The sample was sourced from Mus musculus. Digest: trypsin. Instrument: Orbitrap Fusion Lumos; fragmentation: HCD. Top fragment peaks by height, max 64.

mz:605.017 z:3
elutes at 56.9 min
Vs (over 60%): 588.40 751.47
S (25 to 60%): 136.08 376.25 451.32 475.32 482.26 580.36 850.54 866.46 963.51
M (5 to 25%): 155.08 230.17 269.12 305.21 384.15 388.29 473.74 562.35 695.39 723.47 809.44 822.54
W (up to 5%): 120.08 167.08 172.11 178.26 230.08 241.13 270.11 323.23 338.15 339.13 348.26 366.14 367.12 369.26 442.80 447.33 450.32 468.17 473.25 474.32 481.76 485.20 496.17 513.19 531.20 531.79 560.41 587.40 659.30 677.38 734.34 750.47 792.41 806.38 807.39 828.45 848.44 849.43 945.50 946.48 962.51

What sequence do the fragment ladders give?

Taking the precursor at m/z 605.017 with its charge of 3+, we get a neutral mass of 1812.029 Da.

y ladder as read from the C-terminus, with water plus a proton (19.018) as the base:
y1 451.32: +432.30 = K(+304.21)
y2 580.36: +129.04 = E
y3 695.39: +115.03 = D
y4 809.44: +114.05 = N
y5 866.46: +57.02 = G
y6 963.51: +97.05 = P
MH+ - last y ion: 849.53 = an open gap

Beginning at a proton (1.007), read the b ions from the N-terminus:
b1 376.25: +375.24 = A with the terminal +304.21
b2 475.32: +99.07 = V
b3 588.40: +113.08 = L/I
b4 751.47: +163.07 = Y
b5 850.54: +99.07 = V

Match = [TMTpro]-AVLYVPGNDEK[TMTpro], mass (calc.) = 1812.028 Da. The steps do not tell L from I, so the letters chosen there are not shown by the ladders.

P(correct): 0.99
Matched peaks: y1+ 451.32, y2+ 580.36, y3+ 695.39, y4+ 809.44, y5+ 866.46, y6+ 963.51, y6++ 482.26, y7++ 531.79, b1+ 376.25, b2+ 475.32, b3+ 588.40, b4+ 751.47, b5+ 850.54, y2-H2O+ 562.35, y3-H2O+ 677.38, y4-NH3+ 792.41, y5-H2O+ 848.44, y5-NH3+ 849.43, y6-H2O+ 945.50, y6-NH3+ 946.48, y6-H2O++ 473.25, y6-NH3++ 473.74, a1+ 348.26, a2+ 447.33, a3+ 560.41, a4+ 723.47, a5+ 822.54, int PG 155.08, int ND 230.08, int PGN 269.12, int PGND 384.15, int PGNDE 513.19, imm. Y 136.08, intact tag 305.21